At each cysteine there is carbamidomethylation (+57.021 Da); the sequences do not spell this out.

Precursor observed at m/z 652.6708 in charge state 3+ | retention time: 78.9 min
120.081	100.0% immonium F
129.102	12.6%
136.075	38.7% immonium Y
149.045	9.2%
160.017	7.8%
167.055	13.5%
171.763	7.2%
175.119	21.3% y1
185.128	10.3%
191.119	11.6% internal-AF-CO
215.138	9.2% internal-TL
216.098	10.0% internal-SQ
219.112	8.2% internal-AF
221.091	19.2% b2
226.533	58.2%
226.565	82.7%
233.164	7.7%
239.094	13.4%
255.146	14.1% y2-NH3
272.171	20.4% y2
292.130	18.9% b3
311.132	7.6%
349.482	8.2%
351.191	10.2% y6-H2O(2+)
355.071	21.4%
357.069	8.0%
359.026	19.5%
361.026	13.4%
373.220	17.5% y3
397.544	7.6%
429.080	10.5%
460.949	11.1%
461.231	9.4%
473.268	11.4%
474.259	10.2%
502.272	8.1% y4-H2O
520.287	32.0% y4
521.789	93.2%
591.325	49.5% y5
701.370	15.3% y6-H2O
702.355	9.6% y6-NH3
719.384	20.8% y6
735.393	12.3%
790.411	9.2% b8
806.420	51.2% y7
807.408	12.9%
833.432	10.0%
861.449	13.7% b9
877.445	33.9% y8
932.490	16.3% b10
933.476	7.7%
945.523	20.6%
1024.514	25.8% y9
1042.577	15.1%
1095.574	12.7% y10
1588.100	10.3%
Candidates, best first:
1) YGAVTLQGAAFASQAFTPR, firm, 99%
Mods: none | Calculated mass: 1954.9901 Da | Precursor mass error: +0.2 ppm | Matched intensity: 52% | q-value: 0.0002 | Protein match: Beta-glucuronidase C-terminal domain-containing protein (FOMPIDRAFT_115130, S8FN45) | Position in protein: 225-243 | Order not shown by the fragments: Y1-G2, V4-G8

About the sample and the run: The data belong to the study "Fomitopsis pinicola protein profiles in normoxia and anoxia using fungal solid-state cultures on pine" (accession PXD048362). This one is from Fomitopsis pinicola. Proteins run briefly into SDS-PAGE, excised as a single band, trypsin digested; peptides analysed by LC-MS/MS on an Orbitrap (Q-Exactive HF / Exploris 480). Enzyme: trypsin. The mass spectrometer was Orbitrap Exploris 480.